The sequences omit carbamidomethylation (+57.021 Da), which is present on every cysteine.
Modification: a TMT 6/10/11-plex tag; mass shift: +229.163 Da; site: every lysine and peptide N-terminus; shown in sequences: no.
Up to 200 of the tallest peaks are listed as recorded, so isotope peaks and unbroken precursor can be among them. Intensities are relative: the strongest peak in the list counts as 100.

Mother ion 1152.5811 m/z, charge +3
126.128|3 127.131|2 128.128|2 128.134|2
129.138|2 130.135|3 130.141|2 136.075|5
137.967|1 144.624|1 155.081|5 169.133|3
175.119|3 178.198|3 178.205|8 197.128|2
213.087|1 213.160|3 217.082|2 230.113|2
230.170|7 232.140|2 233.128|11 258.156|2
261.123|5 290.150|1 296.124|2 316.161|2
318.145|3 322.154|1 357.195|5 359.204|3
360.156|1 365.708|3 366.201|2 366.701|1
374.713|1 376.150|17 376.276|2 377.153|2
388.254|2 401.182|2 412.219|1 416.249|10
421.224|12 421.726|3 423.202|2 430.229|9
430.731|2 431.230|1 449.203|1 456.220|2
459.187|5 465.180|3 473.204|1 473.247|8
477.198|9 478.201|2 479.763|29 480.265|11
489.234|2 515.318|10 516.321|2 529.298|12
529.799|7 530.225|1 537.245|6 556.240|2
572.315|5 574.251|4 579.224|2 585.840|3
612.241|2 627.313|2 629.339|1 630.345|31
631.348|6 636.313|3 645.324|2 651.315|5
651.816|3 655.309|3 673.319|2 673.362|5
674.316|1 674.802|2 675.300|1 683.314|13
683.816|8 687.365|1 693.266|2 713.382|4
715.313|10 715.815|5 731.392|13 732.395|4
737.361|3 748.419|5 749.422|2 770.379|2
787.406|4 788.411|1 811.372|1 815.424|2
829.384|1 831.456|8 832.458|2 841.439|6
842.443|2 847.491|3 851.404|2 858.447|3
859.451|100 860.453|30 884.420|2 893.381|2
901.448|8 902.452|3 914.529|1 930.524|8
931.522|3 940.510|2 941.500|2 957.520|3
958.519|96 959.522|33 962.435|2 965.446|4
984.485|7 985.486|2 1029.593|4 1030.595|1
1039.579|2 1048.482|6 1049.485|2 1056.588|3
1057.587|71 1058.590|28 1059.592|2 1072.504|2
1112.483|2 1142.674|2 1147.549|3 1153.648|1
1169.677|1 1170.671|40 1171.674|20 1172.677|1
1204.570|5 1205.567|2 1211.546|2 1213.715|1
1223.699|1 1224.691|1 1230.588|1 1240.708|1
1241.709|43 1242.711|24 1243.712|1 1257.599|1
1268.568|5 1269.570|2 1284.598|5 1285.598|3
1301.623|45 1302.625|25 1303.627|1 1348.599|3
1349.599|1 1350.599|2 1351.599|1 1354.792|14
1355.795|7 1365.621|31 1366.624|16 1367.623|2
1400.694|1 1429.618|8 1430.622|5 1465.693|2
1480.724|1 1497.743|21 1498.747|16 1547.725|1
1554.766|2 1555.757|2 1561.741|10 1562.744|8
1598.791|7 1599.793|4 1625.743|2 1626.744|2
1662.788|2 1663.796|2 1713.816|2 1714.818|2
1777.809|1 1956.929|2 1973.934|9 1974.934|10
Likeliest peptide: WVDTQVVLALPYDTPVPGYM(+15.99)NNTVNTM(+15.99)R (99%)
Modifications: oxidation on M20 and oxidation on M27 | Elemental formula: C151[13C]4H240N37[15N]O47S2 | Calculated monoisotopic mass: 3454.7104 Da | Precursor mass error: +3.2 ppm | Matched intensity: 71% | Backbone bonds with an ion: 21 of 27 | Protein: Glycogen phosphorylase, liver form (Pygl, Q9ET01) | Location: 216-243 | Species: Mus musculus | Neutral mass: 3454.721 Da
Peak annotations: tag reporter at 126.128, tag reporter at 127.131, tag reporter at 128.128, tag reporter at 128.134, tag reporter at 129.138, tag reporter at 130.135, tag reporter at 130.141, immonium Y at 136.075, int. PG at 155.081, int. PV-CO at 169.133, y1 at 175.119, int. PV at 197.128, int. VL at 213.160, int. DT at 217.082, int. TQ at 230.113, cleaved tag at 230.170, int. PY-CO at 233.128, y2-CH4SO at 258.156, int. PY at 261.123, int. PGY at 318.145, y2 at 322.154, y3-CH4SO at 359.204, int. PYD at 376.150, int. PYD 13C at 377.153, a1 at 388.254, b1 at 416.249, y3 at 423.202, int. PGYM(+15.99) at 465.180, y4-CH4SO at 473.247, int. PYDT at 477.198, int. PYDT 13C at 478.201, int. LPYD at 489.234, b2 at 515.318, b2 13C at 516.321, y4 at 537.245, y5-CH4SO at 572.315, int. PYDTP at 574.251, int. PGYM(+15.99)N at 579.224, b3 at 630.345, b3 13C at 631.348, y5 at 636.313, int. PYDTPV at 673.319, y6-CH4SO at 673.362, y12-CH4SO^2+ at 683.314, y12-CH4SO^2+ 13C at 683.816, int. PGYM(+15.99)NN at 693.266, b4-H2O at 713.382, y12^2+ at 715.313, y12^2+ 13C at 715.815, b4 at 731.392, b4 13C at 732.395, y6 at 737.361, y7-CH4SO at 787.406, y7-CH4SO 13C at 788.411, a5 at 831.456, a5 13C at 832.458, b5-H2O at 841.439, b5-H2O 13C at 842.443, y7 at 851.404, b5 at 859.451, b5 13C at 860.453, y8-CH4SO at 901.448, y8-CH4SO 13C at 902.452, a6 at 930.524, a6 13C at 931.522, b6-H2O at 940.510, b6-NH3 at 941.500, b6 at 958.519, b6 13C at 959.522, y8 at 965.446, a7 at 1029.593, a7 13C at 1030.595, b7-H2O at 1039.579, y9-CH4SO at 1048.482, y9-CH4SO 13C at 1049.485, b7 at 1057.587, b7 13C at 1058.590, b7 13C2 at 1059.592, y9 at 1112.483, a8 at 1142.674, b8 at 1170.671, b8 13C at 1171.674, b8 13C2 at 1172.677, y10-CH4SO at 1211.546, a9 at 1213.715, b9-H2O at 1223.699, b9-NH3 at 1224.691, b9 at 1241.709, b9 13C at 1242.711, b9 13C2 at 1243.712, y11-CH4SO at 1268.568, y11-CH4SO 13C at 1269.570, b10 at 1354.792, b10 13C at 1355.795, y12-CH4SO at 1365.621, y12-CH4SO 13C at 1366.624, y12-CH4SO 13C2 at 1367.623, y12 at 1429.618, y12 13C at 1430.622, y14-CH4SO at 1561.741, y14-CH4SO 13C at 1562.744, y14 at 1625.743, y14 13C at 1626.744, y15-CH4SO at 1662.788, y15-CH4SO 13C at 1663.796, y16-CH4SO at 1777.809

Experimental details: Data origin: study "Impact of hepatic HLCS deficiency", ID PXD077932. This sample is of Mus musculus origin. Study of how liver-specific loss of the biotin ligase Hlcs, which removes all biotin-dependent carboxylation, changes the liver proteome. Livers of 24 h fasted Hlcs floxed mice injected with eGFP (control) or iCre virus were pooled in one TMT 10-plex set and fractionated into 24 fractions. Conditions of this sample: run type: fraction series; material: liver; genotype: Hlcs floxed; time: 24 h fasted; tmt mix: eGFP-injected control and iCre-injected Hlcs liver knockout; fraction: 10. Protease used: trypsin. Measured on Orbitrap Fusion Lumos (HCD).